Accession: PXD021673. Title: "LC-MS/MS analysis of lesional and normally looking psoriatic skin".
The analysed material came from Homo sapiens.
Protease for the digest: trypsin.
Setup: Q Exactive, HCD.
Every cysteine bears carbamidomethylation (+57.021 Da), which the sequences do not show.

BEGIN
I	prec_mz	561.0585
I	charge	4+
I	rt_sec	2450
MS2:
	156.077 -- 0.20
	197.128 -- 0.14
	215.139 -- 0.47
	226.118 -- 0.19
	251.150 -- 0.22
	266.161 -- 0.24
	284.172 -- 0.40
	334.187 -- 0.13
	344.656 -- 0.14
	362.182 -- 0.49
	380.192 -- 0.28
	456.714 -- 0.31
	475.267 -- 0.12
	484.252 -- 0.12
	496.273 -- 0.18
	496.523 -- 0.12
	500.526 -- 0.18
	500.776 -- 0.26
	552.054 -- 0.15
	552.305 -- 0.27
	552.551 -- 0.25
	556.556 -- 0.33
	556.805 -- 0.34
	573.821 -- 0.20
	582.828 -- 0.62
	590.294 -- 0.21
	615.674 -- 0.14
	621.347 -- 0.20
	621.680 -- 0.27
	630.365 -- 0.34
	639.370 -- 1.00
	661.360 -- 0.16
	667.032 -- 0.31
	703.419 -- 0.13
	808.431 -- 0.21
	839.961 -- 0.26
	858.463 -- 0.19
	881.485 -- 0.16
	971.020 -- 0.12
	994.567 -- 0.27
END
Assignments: y2+ +HK = 284.172 | y4+ +AE = 484.252 | y8+ = 808.431 | y11++ +TRV = 582.828 | y12++ +L = 639.370 | y13++ +K = 703.419 | y17+++ = 621.347 | y18+++ +H = 667.032 | y18++++ = 500.526 | b3+ +ELH = 380.192 | y2-H2O+ = 266.161 | y11-H2O++ = 573.821 | y12-H2O++ = 630.365 | b3-H2O+ = 362.182 | b4-H2O+ = 475.267 | b5-H2O+ = 590.294 | b18-NH3++ = 971.020 | a2+ = 215.139 | precursor-H2O++++ = 556.556 | precursor-NH3++++ = 556.805 | internal-VP = 197.128 | internal-LH = 251.150 | y18++++ isotope = 500.776 | y17+++ isotope = 621.680
Suggested sequence: ELHLDNNKLTRVPGGLAEHK
Confidence in the match: strong
Other candidates: none
PTMs: none
Monoisotopic mass: 2240.2026 Da
Mass error: +1.0 ppm
Matched intensity: 70%
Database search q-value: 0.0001
Source protein: Decorin (DCN, P07585)
Location: 273-292
Neutral mass: 2240.205 Da
Order taken from the database: E1-L2, L4-N7, T10-V12, P13-L16, A17-E18, H19-K20